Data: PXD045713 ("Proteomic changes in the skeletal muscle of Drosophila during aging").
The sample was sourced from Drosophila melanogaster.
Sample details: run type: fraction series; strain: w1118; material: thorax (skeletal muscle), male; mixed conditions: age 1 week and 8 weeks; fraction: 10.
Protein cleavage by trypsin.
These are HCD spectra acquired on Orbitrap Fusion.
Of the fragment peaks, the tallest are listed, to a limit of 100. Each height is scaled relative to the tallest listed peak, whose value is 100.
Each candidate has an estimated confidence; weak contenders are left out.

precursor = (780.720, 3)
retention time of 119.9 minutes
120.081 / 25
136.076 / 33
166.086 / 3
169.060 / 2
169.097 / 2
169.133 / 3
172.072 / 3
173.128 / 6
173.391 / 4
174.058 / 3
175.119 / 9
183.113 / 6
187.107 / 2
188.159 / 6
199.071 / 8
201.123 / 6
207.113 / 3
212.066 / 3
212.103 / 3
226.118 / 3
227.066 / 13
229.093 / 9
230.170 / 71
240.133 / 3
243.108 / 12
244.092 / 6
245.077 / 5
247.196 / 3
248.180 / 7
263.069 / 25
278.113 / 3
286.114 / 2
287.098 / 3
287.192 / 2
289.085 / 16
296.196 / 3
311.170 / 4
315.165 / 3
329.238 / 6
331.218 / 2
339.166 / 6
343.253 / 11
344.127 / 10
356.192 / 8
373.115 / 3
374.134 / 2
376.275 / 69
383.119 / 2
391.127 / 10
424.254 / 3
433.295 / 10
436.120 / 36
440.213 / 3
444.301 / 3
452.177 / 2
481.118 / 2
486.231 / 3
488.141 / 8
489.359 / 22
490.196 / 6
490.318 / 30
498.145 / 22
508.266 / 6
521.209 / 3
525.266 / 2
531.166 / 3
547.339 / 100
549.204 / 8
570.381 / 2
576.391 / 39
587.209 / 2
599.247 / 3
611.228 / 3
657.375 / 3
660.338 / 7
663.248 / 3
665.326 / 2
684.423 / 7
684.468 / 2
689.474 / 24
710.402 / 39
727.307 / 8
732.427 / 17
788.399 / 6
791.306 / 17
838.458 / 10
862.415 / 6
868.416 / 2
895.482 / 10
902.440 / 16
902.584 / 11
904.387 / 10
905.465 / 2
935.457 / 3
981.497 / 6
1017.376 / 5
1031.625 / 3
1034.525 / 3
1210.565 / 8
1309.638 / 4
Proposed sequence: (+42.01)-MDM(+15.99)LNQILSINNGGAYGGGK(+229.16) (near certain, 98%)
Elemental formula: C96[13C]4H163N26[15N]O33S2 | Calculated monoisotopic mass: 2339.1453 Da | Matched intensity: 51% | Bond coverage: 14 of 19 | Protein: Synaptogyrin (Syngr, Q7JYV2) | Protein's organism: Drosophila melanogaster | Precursor neutral mass: 2339.138 Da | Order not shown by the fragments: L8-N12, G14-A15
Matched peaks:
136.076,imm. Y
172.072,internal-GGG
174.058,b_1
229.093,internal-NGG
230.170,intact tag
278.113,internal-YGG
286.114,internal-NNG
289.085,b_2
315.165,internal-SIN
356.192,internal-LNQ
376.275,y_1
433.295,y_2
436.120,b_3
490.196,internal-DM(+15.99)LN
490.318,y_3
521.209,a_4
547.339,y_4
549.204,b_4
599.247,b_5-CH4SO
663.248,b_5
710.402,y_5
727.307,b_6-CH4SO
791.306,b_6
838.458,y_7
895.482,y_8
904.387,b_7
Apparently also in the isolation window: (+229.16)-YPEENMSEVVGNVLDFDR/3 at m/z 781.38, with y_1 175.119, y_5 665.326, b_5 862.415, y_8 935.457, y_9 1034.525